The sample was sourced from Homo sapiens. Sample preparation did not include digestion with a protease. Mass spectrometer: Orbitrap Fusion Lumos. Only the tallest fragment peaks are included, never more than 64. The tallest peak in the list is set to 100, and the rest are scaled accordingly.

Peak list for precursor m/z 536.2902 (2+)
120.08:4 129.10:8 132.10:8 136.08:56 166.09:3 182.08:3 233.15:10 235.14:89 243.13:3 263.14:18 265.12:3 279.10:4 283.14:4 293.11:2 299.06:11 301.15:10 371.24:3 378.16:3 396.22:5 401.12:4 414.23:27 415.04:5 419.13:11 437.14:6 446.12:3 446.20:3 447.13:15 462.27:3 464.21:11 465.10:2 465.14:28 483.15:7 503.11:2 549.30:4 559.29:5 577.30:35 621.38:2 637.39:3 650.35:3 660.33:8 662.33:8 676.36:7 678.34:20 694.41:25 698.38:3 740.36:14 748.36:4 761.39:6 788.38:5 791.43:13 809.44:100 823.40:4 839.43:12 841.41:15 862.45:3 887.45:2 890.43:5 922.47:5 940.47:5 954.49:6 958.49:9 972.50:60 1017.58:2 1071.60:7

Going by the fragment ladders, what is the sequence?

The neutral mass is 1070.566 Da for the 2+ precursor at m/z 536.2902.

y ions in order from the C-terminus, measured from water plus a proton (19.018):
y1 132.10: +113.08 = L/I
y2 233.15: +101.05 = T
y? 637.39: +404.24 = residues left unassigned
y? 694.41: +57.02 = G
y? 809.44: +115.03 = D
y? 972.50: +163.06 = Y
Last y -> MH+ (whole peptide): 99.07 = V

b ladder (N-terminus first), start = proton (1.007):
b2 263.14: +262.13 = a gap that could be V + Y
b3 378.16: +115.02 = D
b? 676.36: +298.20 = residues left unassigned
b? 839.43: +163.07 = Y
b? 940.47: +101.04 = T
Delta mass, final b ion to full peptide (MH+ minus water): 113.09 = L/I

Joining the ladders at b 676.36 and y 637.39: 241.17 = a gap that could be K + L/I

Reading, N- to C-terminus: VYDG{241.17}YTL (unresolved stretches are given as masses). Any L could be I.

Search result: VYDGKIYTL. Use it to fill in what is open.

241.17 = KI (calculated 241.179)
Calculated mass 1070.565 Da; observed 1070.566 Da.

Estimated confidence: 0.98
Identified fragments:
mz,ion
132.10,y1 +L
233.15,y2 +T
637.39,y5 +KIY
694.41,y6 +G
809.44,y7 +D
972.50,y8 +Y
263.14,b2 +VY
378.16,b3 +D
676.36,b6 +GKI
839.43,b7 +Y
940.47,b8 +T
791.43,y7-H2O
954.49,y8-H2O
922.47,b8-H2O
235.14,a2
265.12,int. YT
279.10,int. YD
301.15,int. DGK
414.23,int. DGKI
462.27,int. GKIY
464.21,int. YDGK
136.08,imm Y